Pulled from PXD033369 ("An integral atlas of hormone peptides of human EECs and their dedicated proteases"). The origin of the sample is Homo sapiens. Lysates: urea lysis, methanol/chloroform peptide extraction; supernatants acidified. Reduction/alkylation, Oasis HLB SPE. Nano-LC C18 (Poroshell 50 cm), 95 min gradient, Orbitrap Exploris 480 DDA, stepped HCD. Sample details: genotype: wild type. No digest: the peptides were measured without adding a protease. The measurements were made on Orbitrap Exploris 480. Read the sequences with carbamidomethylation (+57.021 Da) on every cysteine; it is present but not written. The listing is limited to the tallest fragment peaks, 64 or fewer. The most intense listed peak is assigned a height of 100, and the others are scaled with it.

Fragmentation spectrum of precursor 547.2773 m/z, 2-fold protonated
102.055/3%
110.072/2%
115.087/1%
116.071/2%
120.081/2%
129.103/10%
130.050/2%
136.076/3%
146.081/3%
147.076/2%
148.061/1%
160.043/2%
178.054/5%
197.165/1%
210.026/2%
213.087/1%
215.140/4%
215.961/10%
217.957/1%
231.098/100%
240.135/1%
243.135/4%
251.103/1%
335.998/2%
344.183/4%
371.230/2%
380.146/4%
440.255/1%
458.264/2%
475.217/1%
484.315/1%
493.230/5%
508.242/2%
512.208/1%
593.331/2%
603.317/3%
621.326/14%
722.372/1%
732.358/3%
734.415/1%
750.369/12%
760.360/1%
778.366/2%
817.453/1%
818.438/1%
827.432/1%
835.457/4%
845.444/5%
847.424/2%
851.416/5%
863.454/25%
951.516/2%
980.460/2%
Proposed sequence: LEKSYELPD
Match confidence: probable
PTMs: none | Chemical formula: C49H76N10O18 | Error: +5.6 ppm | Matched intensity: 77% | Stretches of unproven order: P8-D9
Peak labels: y2 = 231.098; b7 = 863.454; b5 = 621.326; b6 = 750.369; b7-H2O = 845.444; y7 = 851.416; internal-SYEL = 493.230; internal-SYE = 380.146; a7 = 835.457; y3 = 344.183; a2 = 215.140; b2 = 243.135; b5-H2O = 603.317; b6-H2O = 732.358; Imm-Y = 136.076; Imm-E = 102.055; a5 = 593.331; internal-EKSY = 508.242; y8 = 980.460; b3 = 371.230; b4 = 458.264; internal-SY = 251.103; y2-H2O = 213.087; a6 = 722.372; b4-H2O = 440.255